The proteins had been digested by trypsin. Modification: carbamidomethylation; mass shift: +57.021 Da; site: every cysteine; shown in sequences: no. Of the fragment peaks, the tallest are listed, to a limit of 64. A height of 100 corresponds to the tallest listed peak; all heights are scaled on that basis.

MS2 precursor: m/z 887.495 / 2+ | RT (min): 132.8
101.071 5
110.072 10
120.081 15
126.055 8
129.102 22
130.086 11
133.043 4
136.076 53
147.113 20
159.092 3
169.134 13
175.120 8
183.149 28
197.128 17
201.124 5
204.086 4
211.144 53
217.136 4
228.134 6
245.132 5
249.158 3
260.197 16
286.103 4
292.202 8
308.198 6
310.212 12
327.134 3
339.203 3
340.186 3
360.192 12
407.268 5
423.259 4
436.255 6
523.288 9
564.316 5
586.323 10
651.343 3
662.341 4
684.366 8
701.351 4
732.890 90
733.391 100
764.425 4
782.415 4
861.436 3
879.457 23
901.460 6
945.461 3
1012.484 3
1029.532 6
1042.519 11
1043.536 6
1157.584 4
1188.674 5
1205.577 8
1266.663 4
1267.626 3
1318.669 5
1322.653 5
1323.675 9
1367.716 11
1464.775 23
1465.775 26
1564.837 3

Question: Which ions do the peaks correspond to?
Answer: 147.113 [y1 +K] | 260.197 [y2 +L] | 423.259 [y3 +Y] | 586.323 [y4 +Y] | 701.351 [y5 +D] | 901.460 [y7 +SL] | 1029.532 [y8 +Q] | 1157.584 [y9 +Q] | 1367.716 [y11 +PL] | 684.366 [y11++] | 1464.775 [y12 +P] | 732.890 [y12++] | 211.144 [b2 +LP] | 310.212 [b3 +V] | 407.268 [b4 +P] | 129.102 [y1-H2O] | 130.086 [y1-NH3] | 292.202 [b3-H2O] | 183.149 [a2] | 169.134 [internal-PV-CO] | 197.128 [internal-PV] | 201.124 [internal-SL] | 308.198 [internal-PPL] | 327.134 [internal-YY] | 339.203 [internal-PLQ] | 436.255 [internal-PPLQ] | 564.316 [internal-PPLQQ] | 651.343 [internal-PPLQQS] | 101.071 [immonium Q] | 136.076 [immonium Y] | 733.391 [y12++ isotope] | 1465.775 [y12 isotope]

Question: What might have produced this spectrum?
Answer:
- LPVPPLQQSLDYYLK, probability 99%

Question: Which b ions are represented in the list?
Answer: b2, b3 and b4.

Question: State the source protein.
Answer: Carnitine O-acetyltransferase (Crat, P47934), residues 38 to 52.

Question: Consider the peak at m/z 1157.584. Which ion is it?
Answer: m/z 1157.584 is y9: the last 9 residues (QQSLDYYLK), charge 1+.